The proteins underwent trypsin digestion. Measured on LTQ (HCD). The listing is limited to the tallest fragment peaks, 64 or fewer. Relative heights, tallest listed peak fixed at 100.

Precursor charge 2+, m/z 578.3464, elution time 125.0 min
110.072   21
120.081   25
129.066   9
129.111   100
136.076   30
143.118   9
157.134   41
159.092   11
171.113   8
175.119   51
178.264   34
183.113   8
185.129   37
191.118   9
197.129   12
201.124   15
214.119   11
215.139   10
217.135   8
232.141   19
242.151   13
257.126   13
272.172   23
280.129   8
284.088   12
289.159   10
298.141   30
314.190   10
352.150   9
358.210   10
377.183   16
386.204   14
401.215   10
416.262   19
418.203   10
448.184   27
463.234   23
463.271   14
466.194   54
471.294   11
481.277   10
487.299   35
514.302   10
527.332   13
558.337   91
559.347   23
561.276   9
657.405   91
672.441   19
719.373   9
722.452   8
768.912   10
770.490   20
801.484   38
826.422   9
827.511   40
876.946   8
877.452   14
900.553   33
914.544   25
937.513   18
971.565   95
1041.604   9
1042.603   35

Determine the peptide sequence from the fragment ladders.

The precursor ion at m/z 578.3464 carries charge 2+, so its neutral mass is 1154.678 Da.

Take water plus a proton (19.018) as the start and read the y series from the C-terminus:
y1 175.119: +156.101 = R
y2 232.141: +57.022 = G
y4 416.262: +184.121 = a gap (could be A + L/I, in either order)
y5 487.299: +71.037 = A
y6 558.337: +71.038 = A
y7 657.405: +99.068 = V
y8 770.490: +113.085 = L/I
y9 827.511: +57.021 = G
y10 914.544: +87.033 = S
y11 971.565: +57.021 = G
y12 1042.603: +71.038 = A
Last y ion to MH+: 113.08 = L/I

The b series goes from the N-terminus, and its starting value is a proton (1.007):
b2 185.129: +184.122 = a gap (could be A + L/I, in either order)
b3 242.151: +57.022 = G
b5 386.204: +144.053 = a gap (could be G + S, in either order)

What the steps support is LAGSGLVAA[gap 184.121]GR; they leave the rest open. Each L may be isoleucine.

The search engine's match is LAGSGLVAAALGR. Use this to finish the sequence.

Gap 184.121 -> AL (184.121)
Total: 1154.677 Da calculated, 1154.678 Da from the precursor.

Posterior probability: 99%
Ion assignments:
175.119 y1
232.141 y2
416.262 y4
487.299 y5
558.337 y6
657.405 y7
770.490 y8
827.511 y9
914.544 y10
971.565 y11
1042.603 y12
185.129 b2
242.151 b3
386.204 b5
481.277 b6-H2O
157.134 a2
358.210 a5
129.066 int(AG)
143.118 int(GL-CO)
171.113 int(GL)
214.119 int(AAA)